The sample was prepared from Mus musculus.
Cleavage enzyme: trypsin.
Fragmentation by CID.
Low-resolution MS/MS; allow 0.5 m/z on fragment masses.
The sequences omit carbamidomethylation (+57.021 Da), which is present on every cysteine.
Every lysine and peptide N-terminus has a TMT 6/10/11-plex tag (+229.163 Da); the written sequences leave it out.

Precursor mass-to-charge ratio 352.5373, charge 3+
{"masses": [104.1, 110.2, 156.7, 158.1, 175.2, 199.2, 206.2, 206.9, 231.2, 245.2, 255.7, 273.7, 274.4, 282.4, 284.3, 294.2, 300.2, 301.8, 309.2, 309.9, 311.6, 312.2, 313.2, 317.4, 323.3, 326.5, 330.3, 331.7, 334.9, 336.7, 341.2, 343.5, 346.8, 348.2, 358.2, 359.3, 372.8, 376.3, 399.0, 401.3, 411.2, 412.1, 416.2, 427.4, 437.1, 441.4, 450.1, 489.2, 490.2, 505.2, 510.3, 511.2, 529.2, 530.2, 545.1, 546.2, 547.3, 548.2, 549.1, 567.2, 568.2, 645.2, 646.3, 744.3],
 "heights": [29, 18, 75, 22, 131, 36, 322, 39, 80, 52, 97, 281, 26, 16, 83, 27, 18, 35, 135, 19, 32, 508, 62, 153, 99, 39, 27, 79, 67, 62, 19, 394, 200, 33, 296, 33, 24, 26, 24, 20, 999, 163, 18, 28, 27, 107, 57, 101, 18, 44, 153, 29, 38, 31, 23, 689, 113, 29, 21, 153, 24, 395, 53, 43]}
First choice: QMGVVHR
Probability: 99%
PTMs: only the fixed ones; Calculated monoisotopic mass: 1054.5909 Da; Share of listed intensity explained: 73%; Termini: one end was not made by the enzyme; Order not shown by the fragments: none
Peak labels: Imm-M = 104.1, y1-NH3 = 158.1, y1 = 175.2, y3^2 = 206.2, y4^2 = 255.7, b3^2 = 273.7, y5^2 = 284.3, y2 = 312.2, b4^2 = 323.3, precursor-H2O^3 = 346.8, b1 = 358.2, b1+i = 359.3, b5^2 = 372.8, y3 = 411.2, y3+i = 412.1, b6^2 = 441.4, b2 = 489.2, b2+i = 490.2, y4 = 510.3, y4+i = 511.2, b3-NH3 = 529.2, b3 = 546.2, b3+i = 547.3, y5 = 567.2, y5+i = 568.2, b4 = 645.2, b4+i = 646.3, b5 = 744.3